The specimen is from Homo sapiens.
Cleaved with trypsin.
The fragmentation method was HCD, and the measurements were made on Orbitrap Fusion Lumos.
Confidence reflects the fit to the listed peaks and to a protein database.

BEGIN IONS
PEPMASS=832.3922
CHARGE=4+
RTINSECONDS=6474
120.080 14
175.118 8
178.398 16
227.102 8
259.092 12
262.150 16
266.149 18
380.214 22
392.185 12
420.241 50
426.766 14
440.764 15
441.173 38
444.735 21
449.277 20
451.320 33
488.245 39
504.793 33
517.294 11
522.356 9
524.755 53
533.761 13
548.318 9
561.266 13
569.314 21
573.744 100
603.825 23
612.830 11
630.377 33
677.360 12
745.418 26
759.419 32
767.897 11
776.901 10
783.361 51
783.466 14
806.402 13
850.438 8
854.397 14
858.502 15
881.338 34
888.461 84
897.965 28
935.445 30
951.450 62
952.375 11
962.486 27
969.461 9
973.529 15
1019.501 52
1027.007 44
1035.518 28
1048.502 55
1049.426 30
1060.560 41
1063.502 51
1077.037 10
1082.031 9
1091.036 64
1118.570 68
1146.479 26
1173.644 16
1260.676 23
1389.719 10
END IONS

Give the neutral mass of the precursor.
In daltons, 3325.540, from (m/z − 1.00728) × 4.

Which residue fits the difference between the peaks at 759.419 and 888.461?
For a gap of 129.042, the match is glutamate (E), with residue mass 129.043.

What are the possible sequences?
[TMTpro]-DPLEEMVPLSHLEEEQPPAPES[Phospho]PESR 99%

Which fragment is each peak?
y1 = 175.118 | y2 = 262.150 | y4 = 488.245 | y7 = 881.338 | y7++ = 441.173 | y8 = 952.375 | y9 = 1049.426 | y10 = 1146.479 | y10++ = 573.744 | b1 = 420.241 | b2 = 517.294 | b3 = 630.377 | b4 = 759.419 | b5 = 888.461 | b6 = 1019.501 | b7 = 1118.570 | b11++ = 776.901 | b13++ = 897.965 | b14++ = 962.486 | b15++ = 1027.007 | b16++ = 1091.036 | y7-H3PO4 = 783.361 | y7-H3PO4++ = 392.185 | y8-H3PO4 = 854.397 | y9-H3PO4 = 951.450 | y10-H3PO4 = 1048.502 | y10-H3PO4++ = 524.755 | b11-H2O++ = 767.897 | b16-H2O++ = 1082.031 | internal-PE = 227.102 | internal-EE = 259.092 | internal-PPA = 266.149 | internal-PLSHL = 548.318 | internal-PLSHLE = 677.360